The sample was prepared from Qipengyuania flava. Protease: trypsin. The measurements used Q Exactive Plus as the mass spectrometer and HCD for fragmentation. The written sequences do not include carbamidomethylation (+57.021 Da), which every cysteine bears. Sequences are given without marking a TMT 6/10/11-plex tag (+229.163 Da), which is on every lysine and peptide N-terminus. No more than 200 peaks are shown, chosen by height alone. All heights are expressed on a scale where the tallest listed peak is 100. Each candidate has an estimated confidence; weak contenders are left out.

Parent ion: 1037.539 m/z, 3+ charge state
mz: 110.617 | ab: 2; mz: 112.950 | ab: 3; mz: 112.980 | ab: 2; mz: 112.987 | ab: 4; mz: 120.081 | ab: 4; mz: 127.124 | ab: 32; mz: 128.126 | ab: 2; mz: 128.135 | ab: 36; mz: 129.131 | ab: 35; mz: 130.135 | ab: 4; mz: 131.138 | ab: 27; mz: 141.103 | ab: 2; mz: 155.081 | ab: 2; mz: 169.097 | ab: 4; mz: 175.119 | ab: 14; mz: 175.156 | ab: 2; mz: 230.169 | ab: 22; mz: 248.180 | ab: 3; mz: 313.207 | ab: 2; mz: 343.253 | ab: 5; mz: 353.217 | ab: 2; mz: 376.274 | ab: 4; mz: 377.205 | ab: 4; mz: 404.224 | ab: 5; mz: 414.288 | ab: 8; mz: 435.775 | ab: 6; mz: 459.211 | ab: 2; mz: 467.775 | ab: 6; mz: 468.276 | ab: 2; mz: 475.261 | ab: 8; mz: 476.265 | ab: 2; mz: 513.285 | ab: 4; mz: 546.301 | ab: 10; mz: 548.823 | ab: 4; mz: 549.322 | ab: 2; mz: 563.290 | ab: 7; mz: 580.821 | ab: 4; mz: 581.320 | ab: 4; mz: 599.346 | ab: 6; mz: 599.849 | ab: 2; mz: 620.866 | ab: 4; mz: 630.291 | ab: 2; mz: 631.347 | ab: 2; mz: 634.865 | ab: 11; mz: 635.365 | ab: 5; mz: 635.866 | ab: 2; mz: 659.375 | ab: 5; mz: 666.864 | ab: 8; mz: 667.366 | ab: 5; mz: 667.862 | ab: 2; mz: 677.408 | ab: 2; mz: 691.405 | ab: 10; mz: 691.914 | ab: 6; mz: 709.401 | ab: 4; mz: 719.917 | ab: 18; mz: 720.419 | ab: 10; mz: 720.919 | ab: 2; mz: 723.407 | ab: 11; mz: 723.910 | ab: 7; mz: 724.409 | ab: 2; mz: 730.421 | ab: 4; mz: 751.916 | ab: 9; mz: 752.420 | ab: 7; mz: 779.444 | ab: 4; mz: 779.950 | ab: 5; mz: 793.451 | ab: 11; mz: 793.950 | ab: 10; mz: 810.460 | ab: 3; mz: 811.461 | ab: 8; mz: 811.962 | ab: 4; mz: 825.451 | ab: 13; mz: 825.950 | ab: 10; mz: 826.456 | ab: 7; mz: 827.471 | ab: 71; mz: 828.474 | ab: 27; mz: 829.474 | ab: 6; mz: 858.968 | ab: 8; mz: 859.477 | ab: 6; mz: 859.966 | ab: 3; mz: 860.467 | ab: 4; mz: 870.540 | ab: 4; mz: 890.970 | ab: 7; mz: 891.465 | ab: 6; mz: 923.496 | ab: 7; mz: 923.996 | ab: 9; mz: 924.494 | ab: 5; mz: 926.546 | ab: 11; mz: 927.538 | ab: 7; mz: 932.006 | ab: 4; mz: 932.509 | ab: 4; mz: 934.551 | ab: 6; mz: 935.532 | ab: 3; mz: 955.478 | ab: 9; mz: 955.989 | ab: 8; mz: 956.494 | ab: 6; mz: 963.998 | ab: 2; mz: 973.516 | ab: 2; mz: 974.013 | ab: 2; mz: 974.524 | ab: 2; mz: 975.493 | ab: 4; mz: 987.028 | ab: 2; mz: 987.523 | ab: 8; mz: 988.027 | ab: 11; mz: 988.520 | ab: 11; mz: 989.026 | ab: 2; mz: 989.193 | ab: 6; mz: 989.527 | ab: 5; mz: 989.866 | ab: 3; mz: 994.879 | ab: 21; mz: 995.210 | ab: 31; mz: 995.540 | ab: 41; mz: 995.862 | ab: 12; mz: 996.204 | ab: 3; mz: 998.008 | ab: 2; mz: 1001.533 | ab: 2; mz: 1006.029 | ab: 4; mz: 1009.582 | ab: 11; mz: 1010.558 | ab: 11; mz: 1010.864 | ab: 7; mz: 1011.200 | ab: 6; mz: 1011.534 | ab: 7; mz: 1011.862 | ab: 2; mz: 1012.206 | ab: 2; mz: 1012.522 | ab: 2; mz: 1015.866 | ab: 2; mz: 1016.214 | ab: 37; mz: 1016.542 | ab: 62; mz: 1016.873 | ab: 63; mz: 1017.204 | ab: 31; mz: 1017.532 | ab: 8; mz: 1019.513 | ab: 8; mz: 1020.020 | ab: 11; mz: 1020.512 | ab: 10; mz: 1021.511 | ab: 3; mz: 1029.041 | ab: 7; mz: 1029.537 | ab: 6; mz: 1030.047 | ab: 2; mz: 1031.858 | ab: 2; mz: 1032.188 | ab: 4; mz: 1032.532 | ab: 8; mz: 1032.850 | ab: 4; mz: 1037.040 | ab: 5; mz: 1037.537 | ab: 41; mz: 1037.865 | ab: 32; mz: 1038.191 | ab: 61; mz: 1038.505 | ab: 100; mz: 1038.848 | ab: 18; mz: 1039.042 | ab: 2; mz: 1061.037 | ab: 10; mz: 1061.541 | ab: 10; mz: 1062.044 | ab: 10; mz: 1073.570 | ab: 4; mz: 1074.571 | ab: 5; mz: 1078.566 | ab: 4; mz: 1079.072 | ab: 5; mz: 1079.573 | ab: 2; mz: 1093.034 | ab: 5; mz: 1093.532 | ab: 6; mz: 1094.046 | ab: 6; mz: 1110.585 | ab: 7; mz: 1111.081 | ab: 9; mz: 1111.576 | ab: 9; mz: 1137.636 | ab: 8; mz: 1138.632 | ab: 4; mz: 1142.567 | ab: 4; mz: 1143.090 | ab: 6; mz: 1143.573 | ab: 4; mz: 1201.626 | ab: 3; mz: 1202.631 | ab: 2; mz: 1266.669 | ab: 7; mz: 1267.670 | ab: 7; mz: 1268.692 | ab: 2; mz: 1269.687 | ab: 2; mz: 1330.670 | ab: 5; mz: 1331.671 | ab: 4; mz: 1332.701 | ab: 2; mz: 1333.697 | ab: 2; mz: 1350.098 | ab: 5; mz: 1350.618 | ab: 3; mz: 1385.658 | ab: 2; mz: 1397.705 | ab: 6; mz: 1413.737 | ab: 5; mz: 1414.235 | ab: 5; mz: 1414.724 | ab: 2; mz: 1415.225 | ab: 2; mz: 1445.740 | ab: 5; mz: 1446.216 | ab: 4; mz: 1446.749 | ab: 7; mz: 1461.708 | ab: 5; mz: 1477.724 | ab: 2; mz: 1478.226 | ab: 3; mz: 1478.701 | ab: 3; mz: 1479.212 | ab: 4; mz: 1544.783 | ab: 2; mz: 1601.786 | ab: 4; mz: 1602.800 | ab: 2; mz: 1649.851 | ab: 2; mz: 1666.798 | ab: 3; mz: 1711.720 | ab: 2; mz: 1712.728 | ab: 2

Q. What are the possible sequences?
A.
#1 M(+15.99)AEKPETALGFMEQM(+15.99)VPALAATQR | firm

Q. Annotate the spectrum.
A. imm F (120.081), reporter ion (127.124), reporter ion (128.126), reporter ion (128.135), reporter ion (129.131), reporter ion (130.135), reporter ion (131.138), y1+ (175.119), tag ion (230.169), int(PALA) (353.217), b1+ (377.205), y3+ (404.224), b4++ (467.775), b4++ M+1 (468.276), y4+ (475.261), y4+ M+1 (476.265), b3-CH4SO+ (513.285), y5+ (546.301), b6++ (580.821), b6++ M+1 (581.320), b7++ (631.347), y6+ (659.375), b8++ (666.864), b8++ M+1 (667.366), b8++ M+2 (667.862), b9++ (723.407), b9++ M+1 (723.910), b9++ M+2 (724.409), y7+ (730.421), b10++ (751.916), b10++ M+1 (752.420), y8-NH3+ (810.460), b11++ (825.451), b11++ M+1 (825.950), b11++ M+2 (826.456), y8+ (827.471), y8+ M+1 (828.474), y8+ M+2 (829.474), b4-CH4SO+ (870.540), b12++ (890.970), b12++ M+1 (891.465), y9+ (926.546), b4+ (934.551), b13++ (955.478), y10-CH4SO+ (1009.582), b14++ (1019.513), b14++ M+1 (1020.020), p-NH3+++ (1031.858), p-NH3+++ M+1 (1032.188), p+++ (1037.537), p+++ M+1 (1037.865), p+++ M+2 (1038.191), y10+ (1073.570), y10+ M+1 (1074.571), b15++ (1093.034), b15++ M+1 (1093.532), y11-CH4SO+ (1137.636), y11-CH4SO+ M+1 (1138.632), b16++ (1142.567), y11+ (1201.626), y11+ M+1 (1202.631), y12-CH4SO+ (1266.669), y12-CH4SO+ M+1 (1267.670), y12+ (1330.670), y12+ M+1 (1331.671), b8+ (1332.701), b8+ M+1 (1333.697), y13+ (1461.708), y14-CH4SO+ (1544.783)

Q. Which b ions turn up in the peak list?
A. b1, b4, b6, b7, b8, b9, b10, b11, b12, b13, b14, b15 and b16.

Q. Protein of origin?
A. Dipeptidyl carboxypeptidase II (dcp, A0A3T1CK45), residues 329 to 352 (shared; other genes: 1).

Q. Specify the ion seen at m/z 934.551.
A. The ion b4+ accounts for m/z 934.551: the first 4 residues (MAEK), charge 1+.

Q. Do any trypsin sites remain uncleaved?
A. Count: 0.